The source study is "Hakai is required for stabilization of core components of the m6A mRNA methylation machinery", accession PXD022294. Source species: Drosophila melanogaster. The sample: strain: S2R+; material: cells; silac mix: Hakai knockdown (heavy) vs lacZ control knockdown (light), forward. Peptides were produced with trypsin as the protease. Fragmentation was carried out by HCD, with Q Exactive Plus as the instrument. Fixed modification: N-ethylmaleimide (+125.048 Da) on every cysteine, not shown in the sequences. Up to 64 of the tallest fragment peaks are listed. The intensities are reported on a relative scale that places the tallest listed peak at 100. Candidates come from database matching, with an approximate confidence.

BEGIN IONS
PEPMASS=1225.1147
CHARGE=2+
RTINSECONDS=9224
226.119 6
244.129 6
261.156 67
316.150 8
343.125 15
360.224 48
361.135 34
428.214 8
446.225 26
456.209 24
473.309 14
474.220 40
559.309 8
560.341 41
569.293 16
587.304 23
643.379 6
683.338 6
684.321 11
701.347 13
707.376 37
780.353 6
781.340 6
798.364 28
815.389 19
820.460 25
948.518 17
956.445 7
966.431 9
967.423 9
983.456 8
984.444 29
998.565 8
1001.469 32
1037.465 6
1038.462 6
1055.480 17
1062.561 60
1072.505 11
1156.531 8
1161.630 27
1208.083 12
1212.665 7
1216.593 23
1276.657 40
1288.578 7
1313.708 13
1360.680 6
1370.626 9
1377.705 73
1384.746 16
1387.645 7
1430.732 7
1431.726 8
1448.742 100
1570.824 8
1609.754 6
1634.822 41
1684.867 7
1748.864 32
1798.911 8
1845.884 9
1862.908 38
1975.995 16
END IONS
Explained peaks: y(2)-NH3 (244.13); y(2) (261.16); internal SDI (316.15); b(4)-H2O (343.13); y(3) (360.22); b(4) (361.14); a(5) (446.23); b(5)-H2O (456.21); y(4) (473.31); b(5) (474.22); a(6) (559.31); y(5) (560.34); b(6)-H2O (569.29); b(6) (587.30); y(6)-CH4SO (643.38); b(7)-H2O (683.34); b(7)-NH3 (684.32); b(7) (701.35); y(6) (707.38); b(8)-NH3 (798.36); b(8) (815.39); y(7) (820.46); y(8) (948.52); b(9)-H2O (983.46); b(9)-NH3 (984.44); y(9)-CH4SO (998.57); b(9) (1001.47); b(10)-NH3 (1055.48); y(9) (1062.56); b(10) (1072.51); b(11)-NH3 (1156.53); y(10) (1161.63); y(11)-CH4SO (1212.67); prec-NH3²⁺ (1216.59); y(11) (1276.66); b(12) (1288.58); y(12)-CH4SO (1313.71); y(12)-NH3 (1360.68); b(13)-NH3 (1370.63); y(12) (1377.71); y(13)-CH4SO (1384.75); b(13) (1387.65); y(13)-H2O (1430.73); y(13)-NH3 (1431.73); y(13) (1448.74); y(14)-CH4SO (1570.82); y(14) (1634.82); y(15)-CH4SO (1684.87); y(15) (1748.86); y(16)-CH4SO (1798.91); y(16)-NH3 (1845.88); y(16) (1862.91); y(17) (1976.00)
Proposed sequence: SASDILNNWATDVNQLM[Oxidation]SLVNK
Certainty: 99%
Alternatives: none close
Modified residues: oxidation on M17 | Elemental formula: C104H169N29O37S | Share of listed intensity explained: 94% | Cleavages seen: 17 of 21 | Taxon: Drosophila melanogaster | Observed mass: 2448.215 Da | Order not fixed by the main ion series: S1-D4, N21-K22